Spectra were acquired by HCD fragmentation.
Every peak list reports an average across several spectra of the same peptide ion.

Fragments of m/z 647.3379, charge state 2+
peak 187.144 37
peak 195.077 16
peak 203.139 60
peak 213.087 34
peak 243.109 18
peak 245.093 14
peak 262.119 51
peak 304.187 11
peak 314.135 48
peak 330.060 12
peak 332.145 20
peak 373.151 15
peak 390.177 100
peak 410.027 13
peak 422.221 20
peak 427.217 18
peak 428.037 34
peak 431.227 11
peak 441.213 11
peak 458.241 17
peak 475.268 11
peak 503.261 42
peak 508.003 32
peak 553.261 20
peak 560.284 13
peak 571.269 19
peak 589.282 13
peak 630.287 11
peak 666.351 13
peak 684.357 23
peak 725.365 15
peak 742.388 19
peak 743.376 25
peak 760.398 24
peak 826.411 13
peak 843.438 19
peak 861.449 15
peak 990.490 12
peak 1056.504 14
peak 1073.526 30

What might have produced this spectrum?
  FNQIGSLTETLA - almost certain, 99%

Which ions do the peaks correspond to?
b3 (390.177) | y2 (203.139) | b2 (262.119) | internal-TET-H2O (314.135) | b4 (503.261) | b10-H2O (1073.526) | b7-NH3 (743.376) | b7 (760.398) | internal-TET (332.145) | b8-H2O (843.438) | b7-H2O (742.388) | internal-NQ (243.109) | b8 (861.449) | b3-NH3 (373.151) | b2-NH3 (245.093) | b5 (560.284) | b9 (990.490) | a4 (475.268) | y3 (304.187) | b6-NH3 (630.287)

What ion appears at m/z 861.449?
The annotation at m/z 861.449 is b8, which stands for the first 8 residues (FNQIGSLT), charge 1+.

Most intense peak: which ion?
Assignment for m/z 390.177: b3, i.e. the first 3 residues (FNQ), charge 1+.

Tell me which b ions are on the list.
b2, b3, b4, b5, b7, b8 and b9.